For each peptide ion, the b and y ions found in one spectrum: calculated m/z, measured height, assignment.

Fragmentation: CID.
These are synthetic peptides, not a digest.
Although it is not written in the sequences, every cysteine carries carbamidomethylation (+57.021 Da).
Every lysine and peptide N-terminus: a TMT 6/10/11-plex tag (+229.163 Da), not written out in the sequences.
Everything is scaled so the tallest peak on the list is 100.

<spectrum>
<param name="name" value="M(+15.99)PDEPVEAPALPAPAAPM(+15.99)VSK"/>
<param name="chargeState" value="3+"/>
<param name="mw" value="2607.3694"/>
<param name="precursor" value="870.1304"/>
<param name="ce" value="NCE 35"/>
<Mz>281.692 376.276 377.206 403.736 439.254 463.308 474.258 523.299 558.818 562.376 589.285 607.344 663.886 699.405 709.412 718.328 747.931 783.450 806.464 815.381 847.971 877.501 914.449 948.539 1010.553 1043.492 1045.591 1068.066 1114.529 1116.628 1213.681 1282.619 1326.765 1395.703 1397.802 1492.755 1494.855 1563.793 1565.892</Mz>
<ab>3.2 20.4 5.4 6.5 4.3 11.8 8.6 21.5 10.8 5.4 3.2 60.2 6.5 16.1 3.2 5.4 31.2 16.1 37.6 4.3 21.5 3.2 10.8 6.5 4.3 12.9 33.3 8.6 43.0 8.6 100.0 11.8 2.1 28.0 17.2 2.1 1.1 10.8 5.4</ab>
<annotation>"y3^2" "y1" "b1" "y5^2" "y6^2" "y2" "b2" "y8^2" "y9^2" "y3" "b3" "y10^2" "y11^2" "y12^2" "y4" "b4" "y13^2" "y14^2" "y5" "b5" "y15^2" "y6" "b6" "y7" "y18^2" "b7" "y8" "y19^2" "b8" "y9" "y10" "b10" "y11" "b11" "y12" "b12" "y13" "b13" "y14"</annotation>
</spectrum>

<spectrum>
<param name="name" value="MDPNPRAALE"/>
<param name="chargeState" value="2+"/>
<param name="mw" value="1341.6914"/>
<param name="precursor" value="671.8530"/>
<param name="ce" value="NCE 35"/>
<Mz>361.211 470.747 476.238 541.784 598.326 656.373 687.333 867.468 982.495</Mz>
<ab>4.0 2.0 100.0 3.0 8.0 4.0 5.0 100.0 2.0</ab>
<annotation>"b1" "b6^2" "b2" "b8^2" "b9^2" "y6" "b4" "y8" "y9"</annotation>
</spectrum>

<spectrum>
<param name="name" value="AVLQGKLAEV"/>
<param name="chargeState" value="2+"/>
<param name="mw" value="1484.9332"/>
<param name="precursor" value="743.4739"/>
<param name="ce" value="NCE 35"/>
<Mz>301.207 400.276 513.360 528.352 584.895 620.413 641.418 684.934 698.440 788.508 845.529 973.588 1086.672 1185.740</Mz>
<ab>13.0 21.0 16.0 31.0 24.0 62.0 14.0 100.0 4.0 3.0 20.0 15.0 19.0 10.0</ab>
<annotation>"b1" "b2" "b3" "b6^2" "b7^2" "b8^2" "b4" "b9^2" "b5" "y5" "y6" "y7" "y8" "y9"</annotation>
</spectrum>

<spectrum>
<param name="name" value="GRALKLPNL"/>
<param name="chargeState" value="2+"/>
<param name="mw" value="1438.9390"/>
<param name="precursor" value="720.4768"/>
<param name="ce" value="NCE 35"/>
<Mz>343.198 443.293 456.282 492.840 514.330 549.382 577.385 597.908 627.414 654.929 813.540 926.624 984.672 997.661 1097.756 1153.762</Mz>
<ab>6.0 4.0 2.0 26.0 2.0 37.0 2.0 10.0 4.0 100.0 4.0 4.0 4.0 9.0 12.0 1.0</ab>
<annotation>"y3" "b2" "y4" "b5^2" "b3" "b6^2" "y8^2" "b7^2" "b4" "b8^2" "y5" "y6" "b5" "y7" "b6" "y8"</annotation>
</spectrum>

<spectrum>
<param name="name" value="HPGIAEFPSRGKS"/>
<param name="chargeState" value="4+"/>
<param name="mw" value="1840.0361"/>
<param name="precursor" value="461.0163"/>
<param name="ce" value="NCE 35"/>
<Mz>232.645 261.155 287.510 317.697 336.533 353.216 367.229 417.737 430.761 441.245 491.271 492.279 504.295 521.303 568.817 604.335 634.387 661.364 689.875</Mz>
<ab>1.0 9.0 1.0 11.0 1.0 7.0 35.0 7.0 19.0 3.0 4.0 100.0 30.0 7.0 30.0 54.0 3.0 16.0 11.0</ab>
<annotation>"b2^2" "b3^2" "y6^3" "b4^2" "y7^3" "b5^2" "b1" "b6^2" "y6^2" "b10^3" "b7^2" "y12^3" "y7^2" "b3" "y8^2" "y9^2" "b4" "b10^2" "b11^2"</annotation>
</spectrum>